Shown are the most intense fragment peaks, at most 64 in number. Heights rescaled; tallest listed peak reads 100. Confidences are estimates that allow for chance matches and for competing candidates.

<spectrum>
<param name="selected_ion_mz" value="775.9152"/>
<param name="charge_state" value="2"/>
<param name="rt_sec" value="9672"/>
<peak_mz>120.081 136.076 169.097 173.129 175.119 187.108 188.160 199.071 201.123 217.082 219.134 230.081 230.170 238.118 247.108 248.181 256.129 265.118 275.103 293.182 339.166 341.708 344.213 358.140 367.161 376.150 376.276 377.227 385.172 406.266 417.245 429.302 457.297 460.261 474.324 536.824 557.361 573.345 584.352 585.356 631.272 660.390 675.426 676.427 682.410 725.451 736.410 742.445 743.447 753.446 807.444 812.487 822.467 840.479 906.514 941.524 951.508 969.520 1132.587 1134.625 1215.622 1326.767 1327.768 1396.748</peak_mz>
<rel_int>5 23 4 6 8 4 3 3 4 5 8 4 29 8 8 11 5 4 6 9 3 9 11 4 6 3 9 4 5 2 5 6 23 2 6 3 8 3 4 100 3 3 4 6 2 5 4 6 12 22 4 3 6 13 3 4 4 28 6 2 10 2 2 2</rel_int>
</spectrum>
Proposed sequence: [TMT6plex]-NLQPASEYTVSL
How sure: confident
Modifications: a TMT 6/10/11-plex tag on the N-terminus
Theoretical neutral mass: 1549.8191 Da
Bonds covered: 9 of 11
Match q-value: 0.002
From protein: Fibronectin (FN1, P02751)
Location: 1055-1066
Measured neutral mass: 1549.816 Da
Residues the ladder does not order: T9-V10, S11-L12
Fragment matches: 136.076: imm(Y) | 169.097: PA internal | 187.108: VS internal | 199.071: SE-H2O internal | 201.123: y2-H2O+ | 217.082: SE internal | 219.134: y2+ | 230.170: tag ion | 238.118: PAS-H2O internal | 247.108: YT-H2O internal | 256.129: PAS internal | 265.118: YT internal | 344.213: b1+ | 385.172: PASE internal | 429.302: a2+ | 457.297: b2+ | 557.361: a3+ | 585.356: b3+ | 682.410: b4+ | 725.451: a5+ | 753.446: b5+ | 812.487: a6+ | 822.467: b6-H2O+ | 840.479: b6+ | 941.524: a7+ | 951.508: b7-H2O+ | 969.520: b7+ | 1132.587: b8+ | 1215.622: b9-H2O+

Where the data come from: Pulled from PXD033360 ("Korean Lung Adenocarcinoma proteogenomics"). Sample: Homo sapiens. Enzyme: trypsin. Fragmentation was carried out by HCD, with Q Exactive as the instrument.